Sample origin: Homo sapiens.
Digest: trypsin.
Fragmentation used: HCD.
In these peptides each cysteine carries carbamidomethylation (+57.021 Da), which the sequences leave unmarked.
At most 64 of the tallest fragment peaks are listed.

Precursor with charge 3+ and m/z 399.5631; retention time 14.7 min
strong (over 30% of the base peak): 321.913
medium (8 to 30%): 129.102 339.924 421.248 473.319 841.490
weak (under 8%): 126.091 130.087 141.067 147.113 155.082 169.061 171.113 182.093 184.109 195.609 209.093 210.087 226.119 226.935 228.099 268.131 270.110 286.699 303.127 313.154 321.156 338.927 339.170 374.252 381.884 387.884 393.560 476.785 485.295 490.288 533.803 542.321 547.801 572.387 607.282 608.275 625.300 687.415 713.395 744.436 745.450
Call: [Acetyl]-ANKPGDVVRAK
Estimated confidence: 99%
Modified residues: acetylation on the N-terminus
Molecular formula: C51H89N17O16
Calculated monoisotopic mass: 1195.6673 Da
Precursor error: +0.1 ppm
Matched intensity: 41%
Backbone bonds with an ion: 9 of 10
Source protein: Cytosol aminopeptidase (LAP3, P28838)
Position in protein: 343-353
Taxon: Homo sapiens
Precursor neutral mass: 1195.667 Da
Stretches of unproven order: R9-A10
Assignments: 129.102 is y(1)-H2O; 130.087 is y(1)-NH3; 147.113 is y(1); 210.087 is b(2)-H2O; 228.099 is b(2); 270.110 is int(PGD); 286.699 is y(5)++; 313.154 is b(6)++; 339.170 is b(3)-NH3; 374.252 is y(3); 393.560 is precursor-H2O+++; 421.248 is y(8)++; 473.319 is y(4); 476.785 is y(9)-NH3++; 485.295 is y(9)++; 533.803 is y(10)-NH3++; 542.321 is y(10)++; 572.387 is y(5); 607.282 is b(6)-H2O; 608.275 is b(6)-NH3; 625.300 is b(6); 687.415 is y(6); 744.436 is y(7); 841.490 is y(8)